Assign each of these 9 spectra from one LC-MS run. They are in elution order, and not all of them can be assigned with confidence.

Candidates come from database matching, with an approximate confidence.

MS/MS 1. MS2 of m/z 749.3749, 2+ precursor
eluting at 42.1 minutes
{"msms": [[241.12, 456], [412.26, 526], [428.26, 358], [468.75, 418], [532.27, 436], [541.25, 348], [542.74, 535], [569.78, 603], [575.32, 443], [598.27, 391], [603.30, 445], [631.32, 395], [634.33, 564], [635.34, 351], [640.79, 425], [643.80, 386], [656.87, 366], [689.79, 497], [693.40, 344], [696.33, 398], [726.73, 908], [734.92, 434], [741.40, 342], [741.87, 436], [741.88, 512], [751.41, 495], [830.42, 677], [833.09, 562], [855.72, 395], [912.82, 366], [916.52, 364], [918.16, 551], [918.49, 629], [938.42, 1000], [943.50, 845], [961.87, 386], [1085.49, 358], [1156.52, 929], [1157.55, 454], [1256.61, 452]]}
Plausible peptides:
- LNIAFQYDAQEGK selected as M+1 | 85%
- something else | 15%
Elemental formula: C67H101N17O22 | Matched intensity: 16% | Bond coverage: 4 of 12 | Species: Candidatus Lokiarchaeum
Peaks accounted for: 532.27 [y5] | 938.42 [y8] | 1085.49 [y9] | 1156.52 [y10] | 412.26 [b4]

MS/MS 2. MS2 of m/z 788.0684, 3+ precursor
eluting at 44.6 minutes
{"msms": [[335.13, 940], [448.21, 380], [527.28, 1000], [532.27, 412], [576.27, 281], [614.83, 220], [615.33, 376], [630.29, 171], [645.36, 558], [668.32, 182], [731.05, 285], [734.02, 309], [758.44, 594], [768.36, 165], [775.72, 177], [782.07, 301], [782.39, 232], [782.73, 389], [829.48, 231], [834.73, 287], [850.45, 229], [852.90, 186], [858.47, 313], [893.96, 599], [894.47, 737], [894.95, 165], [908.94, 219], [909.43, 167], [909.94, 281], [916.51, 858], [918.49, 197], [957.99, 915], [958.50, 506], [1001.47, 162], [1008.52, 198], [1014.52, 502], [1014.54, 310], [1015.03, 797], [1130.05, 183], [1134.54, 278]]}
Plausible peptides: unknown

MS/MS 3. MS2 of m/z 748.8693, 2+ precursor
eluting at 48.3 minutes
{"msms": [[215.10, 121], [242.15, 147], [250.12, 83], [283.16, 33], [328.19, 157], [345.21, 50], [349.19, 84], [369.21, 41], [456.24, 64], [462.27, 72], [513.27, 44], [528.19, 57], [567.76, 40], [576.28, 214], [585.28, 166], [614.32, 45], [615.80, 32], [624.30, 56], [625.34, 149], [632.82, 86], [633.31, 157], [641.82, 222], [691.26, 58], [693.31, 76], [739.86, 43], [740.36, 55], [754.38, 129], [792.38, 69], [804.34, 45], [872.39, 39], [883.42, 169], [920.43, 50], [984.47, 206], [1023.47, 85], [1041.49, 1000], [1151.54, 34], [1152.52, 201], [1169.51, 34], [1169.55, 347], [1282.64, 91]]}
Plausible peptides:
- DVLQGTEEYLVCK | 99%
Elemental formula: C65H105N15O23S | Matched intensity: 87% | Bond coverage: 10 of 12
Peaks accounted for: 250.12 [y2] | 349.19 [y3] | 462.27 [y4] | 625.34 [y5] | 754.38 [y6] | 883.42 [y7] | 984.47 [y8] | 1041.49 [y9] | 1169.55 [y10] | 585.28 [y10 2+] | 1282.64 [y11] | 641.82 [y11 2+] | 215.10 [b2] | 328.19 [b3] | 456.24 [b4] | 513.27 [b5] | 614.32 [b6] | 872.39 [b8] | 1023.47 [y9-H2O] | 1151.54 [y10-H2O] | 1152.52 [y10-NH3] | 576.28 [y10-H2O 2+] | 632.82 [y11-H2O 2+] | 633.31 [y11-NH3 2+] | 739.86 [precursor-H2O 2+] | 740.36 [precursor-NH3 2+] | 242.15 [int LQ]

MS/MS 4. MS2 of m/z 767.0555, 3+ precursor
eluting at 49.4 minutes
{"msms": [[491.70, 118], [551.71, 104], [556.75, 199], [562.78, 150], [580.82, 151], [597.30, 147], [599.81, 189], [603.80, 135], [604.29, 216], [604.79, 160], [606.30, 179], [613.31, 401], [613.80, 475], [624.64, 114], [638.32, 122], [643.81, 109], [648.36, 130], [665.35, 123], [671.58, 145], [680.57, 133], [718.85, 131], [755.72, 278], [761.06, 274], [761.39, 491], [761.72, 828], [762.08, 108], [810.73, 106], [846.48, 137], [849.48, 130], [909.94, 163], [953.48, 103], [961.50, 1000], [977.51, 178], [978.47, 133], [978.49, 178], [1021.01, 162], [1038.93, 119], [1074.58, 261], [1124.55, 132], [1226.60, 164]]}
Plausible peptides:
- IITHP[Oxidation]NFNGNTLDNDIMLIK | 20%
- IITH[Oxidation]PNFNGNTLDNDIMLIK | 15%
- something else | 65%
Peaks accounted for (top candidate): 846.48 [y7] | 961.50 [y8] | 1074.58 [y9] | 953.48 [b8] | 1124.55 [b10] | 562.78 [b10 2+] | 613.31 [b11 2+] | 665.35 [y12-NH3 2+] | 604.29 [b11-H2O 2+] | 604.79 [b11-NH3 2+] | 718.85 [b13-NH3 2+] | 761.06 [precursor-H2O 3+] | 761.39 [precursor-NH3 3+] | 613.80 [b11 2+ 13C] | 761.72 [precursor-NH3 3+ 13C]

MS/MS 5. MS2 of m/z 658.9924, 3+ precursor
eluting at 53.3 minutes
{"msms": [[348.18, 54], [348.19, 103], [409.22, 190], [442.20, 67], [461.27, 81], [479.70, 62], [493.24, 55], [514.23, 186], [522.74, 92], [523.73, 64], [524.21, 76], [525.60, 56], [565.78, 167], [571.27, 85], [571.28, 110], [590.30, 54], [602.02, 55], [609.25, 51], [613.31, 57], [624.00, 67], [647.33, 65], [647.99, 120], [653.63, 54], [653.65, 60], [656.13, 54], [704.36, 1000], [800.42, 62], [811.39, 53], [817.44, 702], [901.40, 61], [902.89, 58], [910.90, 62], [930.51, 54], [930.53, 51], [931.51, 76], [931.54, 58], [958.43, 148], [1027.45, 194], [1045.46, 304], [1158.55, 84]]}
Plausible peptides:
- ATEHLN[Deamidated]SFGSILNEIGSGK | 80%
- something else | 20%
Peaks accounted for: 348.18 [y4] | 461.27 [y5] | 590.30 [y6] | 704.36 [y7] | 817.44 [y8] | 409.22 [y8 2+] | 930.53 [y9] | 901.40 [b8] | 958.43 [b9] | 1045.46 [b10] | 1158.55 [b11] | 800.42 [y8-NH3] | 442.20 [b8-H2O 2+] | 1027.45 [b10-H2O] | 514.23 [b10-H2O 2+] | 571.27 [b11-NH3 2+]

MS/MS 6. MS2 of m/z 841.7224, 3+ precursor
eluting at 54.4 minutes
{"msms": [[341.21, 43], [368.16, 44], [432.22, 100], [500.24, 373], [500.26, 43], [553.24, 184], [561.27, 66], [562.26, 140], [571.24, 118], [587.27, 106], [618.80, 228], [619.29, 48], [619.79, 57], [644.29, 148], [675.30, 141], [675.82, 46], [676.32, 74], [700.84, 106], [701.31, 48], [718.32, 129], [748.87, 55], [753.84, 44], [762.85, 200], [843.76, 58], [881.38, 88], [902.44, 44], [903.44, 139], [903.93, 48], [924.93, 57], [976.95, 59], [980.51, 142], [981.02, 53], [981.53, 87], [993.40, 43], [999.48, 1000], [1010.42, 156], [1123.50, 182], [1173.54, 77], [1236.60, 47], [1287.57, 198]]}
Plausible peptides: no reliable match

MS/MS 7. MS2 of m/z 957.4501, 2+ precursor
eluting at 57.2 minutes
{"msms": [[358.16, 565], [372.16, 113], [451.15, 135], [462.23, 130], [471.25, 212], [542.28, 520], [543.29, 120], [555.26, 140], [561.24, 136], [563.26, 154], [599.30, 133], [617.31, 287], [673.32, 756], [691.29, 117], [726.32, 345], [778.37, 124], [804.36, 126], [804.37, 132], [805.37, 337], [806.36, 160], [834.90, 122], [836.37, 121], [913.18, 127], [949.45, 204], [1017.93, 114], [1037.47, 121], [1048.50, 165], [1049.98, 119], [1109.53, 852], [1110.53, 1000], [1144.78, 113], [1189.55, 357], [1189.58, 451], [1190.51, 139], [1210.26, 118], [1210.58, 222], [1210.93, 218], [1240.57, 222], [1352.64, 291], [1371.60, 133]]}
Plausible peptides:
- DELIAMMPEYDAM[Oxidation]IVR selected as M+1 | 80%
- DELIAMMP[Oxidation]EYDAMIVR selected as M+1 | 5%
Species: Candidatus Lokiarchaeum
Peaks accounted for (top candidate): 1109.53 [y9] | 555.26 [y9 2+] | 1240.57 [y10] | 1371.60 [y11] | 778.37 [y13 2+] | 834.90 [y14 2+] | 358.16 [b3] | 471.25 [b4] | 542.28 [b5] | 673.32 [b6] | 804.36 [b7] | 805.37 [b7 13C] | 1110.53 [y9 13C]

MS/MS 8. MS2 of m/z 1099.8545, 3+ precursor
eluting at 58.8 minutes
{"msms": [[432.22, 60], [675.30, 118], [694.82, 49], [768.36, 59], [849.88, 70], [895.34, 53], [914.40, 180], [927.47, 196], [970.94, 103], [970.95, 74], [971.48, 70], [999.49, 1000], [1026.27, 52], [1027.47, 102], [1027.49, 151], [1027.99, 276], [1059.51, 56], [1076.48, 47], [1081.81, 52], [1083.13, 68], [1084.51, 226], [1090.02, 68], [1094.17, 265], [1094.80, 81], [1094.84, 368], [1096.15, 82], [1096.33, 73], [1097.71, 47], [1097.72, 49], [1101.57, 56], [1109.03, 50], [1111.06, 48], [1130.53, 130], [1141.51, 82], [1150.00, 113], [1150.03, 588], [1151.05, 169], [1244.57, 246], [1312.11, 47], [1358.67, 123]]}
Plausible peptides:
- ADNNFNK[Methyl]EQQNAFYEILNMPNLNEEQR | 15%
- ADNNFNKE[Methyl]QQNAFYEILNMPNLNEEQR | 10%
- AD[Methyl]NNFNKEQQNAFYEILNMPNLNEEQR | 10%
- something else | 65%
Peaks accounted for (top candidate): 432.22 [y3] | 675.30 [y5] | 999.49 [y8] | 1130.53 [y9] | 1244.57 [y10] | 694.82 [b12 2+] | 768.36 [b13 2+] | 849.88 [b14 2+] | 914.40 [b15 2+] | 970.94 [b16 2+] | 1027.49 [b17 2+] | 1084.51 [b18 2+] | 1150.03 [b19 2+] | 1312.11 [b22 2+] | 1141.51 [b19-NH3 2+] | 1094.17 [precursor-NH3 3+] | 1027.99 [b17 2+ 13C]

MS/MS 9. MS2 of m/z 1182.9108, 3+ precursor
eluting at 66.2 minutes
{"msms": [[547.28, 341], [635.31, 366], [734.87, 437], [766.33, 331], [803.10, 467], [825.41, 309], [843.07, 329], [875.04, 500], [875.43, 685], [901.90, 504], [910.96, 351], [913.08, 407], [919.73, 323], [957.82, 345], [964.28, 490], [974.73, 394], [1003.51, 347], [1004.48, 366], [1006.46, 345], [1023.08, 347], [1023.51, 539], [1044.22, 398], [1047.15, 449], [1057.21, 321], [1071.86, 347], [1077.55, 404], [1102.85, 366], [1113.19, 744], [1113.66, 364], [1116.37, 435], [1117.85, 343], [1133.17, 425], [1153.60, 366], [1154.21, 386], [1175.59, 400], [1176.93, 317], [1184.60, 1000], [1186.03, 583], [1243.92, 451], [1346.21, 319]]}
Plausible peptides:
- ATYATSDFTLLELNNAANPAFNLFWAGWDRR selected as M+1 | 25%
- ATYATSDFTLLELNN[Deamidated]AANPAFNLFWAGWDRR | 10%
- ATYATSDFTLLELN[Deamidated]NAANPAFNLFWAGWDRR | 10%
- something else | 55%
Peaks accounted for (top candidate): 875.43 [y14 2+] | 910.96 [y15 2+] | 1003.51 [y17 2+] | 1184.60 [b11] | 1176.93 [precursor-NH3 3+]

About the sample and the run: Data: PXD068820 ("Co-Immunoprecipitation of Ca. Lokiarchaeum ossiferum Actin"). Sampled organism(s): Candidatus Lokiarchaeum ossiferum. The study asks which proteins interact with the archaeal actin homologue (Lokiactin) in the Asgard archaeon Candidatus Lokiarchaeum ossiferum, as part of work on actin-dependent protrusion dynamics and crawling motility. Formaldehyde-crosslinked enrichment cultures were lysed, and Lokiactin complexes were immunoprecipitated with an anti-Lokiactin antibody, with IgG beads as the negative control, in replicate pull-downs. Experimental condition: material: formaldehyde-crosslinked cell lysate; treatment: anti-Lokiactin antibody pull-down; extract: immunoprecipitation, on-bead digest. For digestion, trypsin was used. Analysis was carried out on timsTOF HT.